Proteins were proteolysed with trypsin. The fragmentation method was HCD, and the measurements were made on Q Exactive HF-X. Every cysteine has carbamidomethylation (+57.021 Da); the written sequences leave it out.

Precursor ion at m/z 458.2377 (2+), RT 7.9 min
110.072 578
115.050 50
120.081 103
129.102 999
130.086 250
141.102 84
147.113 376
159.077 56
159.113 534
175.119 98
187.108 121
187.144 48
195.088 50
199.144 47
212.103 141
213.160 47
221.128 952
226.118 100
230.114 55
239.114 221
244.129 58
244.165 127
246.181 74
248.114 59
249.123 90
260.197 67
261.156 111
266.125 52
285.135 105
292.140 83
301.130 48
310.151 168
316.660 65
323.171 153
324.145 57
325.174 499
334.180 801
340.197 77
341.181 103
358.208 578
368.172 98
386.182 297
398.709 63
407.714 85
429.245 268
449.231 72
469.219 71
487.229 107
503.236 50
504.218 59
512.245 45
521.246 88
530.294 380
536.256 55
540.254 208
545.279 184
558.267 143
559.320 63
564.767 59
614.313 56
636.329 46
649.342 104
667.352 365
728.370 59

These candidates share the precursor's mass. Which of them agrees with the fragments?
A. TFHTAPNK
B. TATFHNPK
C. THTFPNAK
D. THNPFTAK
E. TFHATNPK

A: TFHTAPNK. In terms of matched b and y ions, the counts are 12 for A, 5 for B, 5 for C, 3 for D and 10 for E.

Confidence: 99%
Matched peaks: 147.11: y1; 261.16: y2; 358.21: y3; 429.25: y4; 530.29: y5; 667.35: y6; 334.18: y6++; 407.71: y7++; 249.12: b2; 386.18: b3; 487.23: b4; 558.27: b5; 129.10: y1-H2O; 130.09: y1-NH3; 244.13: y2-NH3; 340.20: y3-H2O; 341.18: y3-NH3; 649.34: y6-H2O; 325.17: y6-H2O++; 398.71: y7-H2O++; 368.17: b3-H2O; 469.22: b4-H2O; 540.25: b5-H2O; 221.13: a2; 449.23: precursor-H2O++; 212.10: int PN; 239.11: int HT; 285.14: int FH; 292.14: int HTA-H2O; 310.15: int HTA; 110.07: immonium H; 120.08: immonium F